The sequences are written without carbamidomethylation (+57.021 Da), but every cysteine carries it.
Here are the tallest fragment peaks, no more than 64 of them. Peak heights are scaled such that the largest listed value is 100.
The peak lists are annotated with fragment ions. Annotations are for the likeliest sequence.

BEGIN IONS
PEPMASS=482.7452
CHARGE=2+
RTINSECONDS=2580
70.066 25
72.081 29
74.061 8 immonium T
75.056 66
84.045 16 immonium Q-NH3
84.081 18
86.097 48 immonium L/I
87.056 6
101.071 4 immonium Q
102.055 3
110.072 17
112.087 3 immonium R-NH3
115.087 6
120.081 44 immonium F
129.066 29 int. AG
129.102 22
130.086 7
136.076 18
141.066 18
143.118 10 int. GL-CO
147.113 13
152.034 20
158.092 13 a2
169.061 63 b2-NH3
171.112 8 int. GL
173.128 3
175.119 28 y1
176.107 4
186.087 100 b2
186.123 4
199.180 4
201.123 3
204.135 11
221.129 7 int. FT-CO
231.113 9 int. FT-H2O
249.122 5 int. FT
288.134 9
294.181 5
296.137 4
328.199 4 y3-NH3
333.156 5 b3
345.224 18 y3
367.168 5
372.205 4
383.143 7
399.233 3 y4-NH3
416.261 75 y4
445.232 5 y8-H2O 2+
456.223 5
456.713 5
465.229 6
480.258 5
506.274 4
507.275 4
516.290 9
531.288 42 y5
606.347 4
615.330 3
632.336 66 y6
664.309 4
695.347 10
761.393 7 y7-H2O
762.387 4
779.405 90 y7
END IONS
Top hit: GQFTDAGLR (0.99)
Formula: C41H65N13O14 | Precursor mass error: -1.6 ppm | Matched intensity: 64% | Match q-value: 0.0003 | From protein: beta-galactosidase (PBR_1965, D8DWD5) | Position in protein: 257-265 | Species: Segatella baroniae | Residues whose order the peaks leave open: G1-Q2, G7-L8

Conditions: The sample analysed here came from Segatella baroniae B14. Digestion: trypsin. The peptide ions were fragmented by HCD; the mass spectrometer was Q Exactive HF.